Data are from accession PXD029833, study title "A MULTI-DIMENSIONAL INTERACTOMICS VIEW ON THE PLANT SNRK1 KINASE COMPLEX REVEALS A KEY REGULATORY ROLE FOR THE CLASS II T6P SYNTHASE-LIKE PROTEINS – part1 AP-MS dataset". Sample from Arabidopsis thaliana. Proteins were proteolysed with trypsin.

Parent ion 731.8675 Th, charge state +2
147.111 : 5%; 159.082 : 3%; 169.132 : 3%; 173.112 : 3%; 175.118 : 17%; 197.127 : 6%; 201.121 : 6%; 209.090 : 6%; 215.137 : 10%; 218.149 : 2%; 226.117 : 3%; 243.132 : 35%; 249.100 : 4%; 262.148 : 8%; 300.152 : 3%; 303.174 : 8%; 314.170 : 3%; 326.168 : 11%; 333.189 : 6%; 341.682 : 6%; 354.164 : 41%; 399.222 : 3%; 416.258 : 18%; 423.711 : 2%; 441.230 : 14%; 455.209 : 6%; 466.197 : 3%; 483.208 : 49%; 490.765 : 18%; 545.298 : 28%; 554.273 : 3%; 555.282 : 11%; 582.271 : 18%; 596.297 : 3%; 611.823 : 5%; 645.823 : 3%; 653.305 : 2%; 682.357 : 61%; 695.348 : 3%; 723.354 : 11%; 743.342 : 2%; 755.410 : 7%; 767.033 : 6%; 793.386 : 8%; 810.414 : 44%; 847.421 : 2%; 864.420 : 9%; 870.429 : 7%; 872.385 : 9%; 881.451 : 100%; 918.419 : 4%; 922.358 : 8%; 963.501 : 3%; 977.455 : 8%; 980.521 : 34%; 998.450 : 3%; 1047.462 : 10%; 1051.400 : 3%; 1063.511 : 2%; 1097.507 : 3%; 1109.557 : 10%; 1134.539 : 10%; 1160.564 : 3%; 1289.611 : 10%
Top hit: [Gln->pyro-Glu]-QELEVAQHELQR (99%)
Mods: cyclisation to pyroglutamate on the N-terminus
Elemental formula: C62H99N19O22
Precursor mass error: -0.5 ppm
Intensity explained: 79%
Matched peaks: y_1 = 175.118; internal EL-CO = 215.137; internal EL = 243.132; internal EVA = 300.152; y_2 = 303.174; a_3 = 326.168; b_3 = 354.164; y_3 = 416.258; y_7++ = 441.230; a_4 = 455.209; internal AQHE = 466.197; b_4 = 483.208; y_8++ = 490.765; y_4 = 545.298; a_5 = 554.273; y_9++ = 555.282; b_5 = 582.271; y_10++ = 611.823; b_6 = 653.305; y_5 = 682.357; prec-NH3++ = 723.354; y_6-NH3 = 793.386; y_6 = 810.414; y_7-NH3 = 864.420; y_7 = 881.451; b_8 = 918.419; y_8-NH3 = 963.501; y_8 = 980.521; b_9 = 1047.462; y_9 = 1109.557; b_10 = 1160.564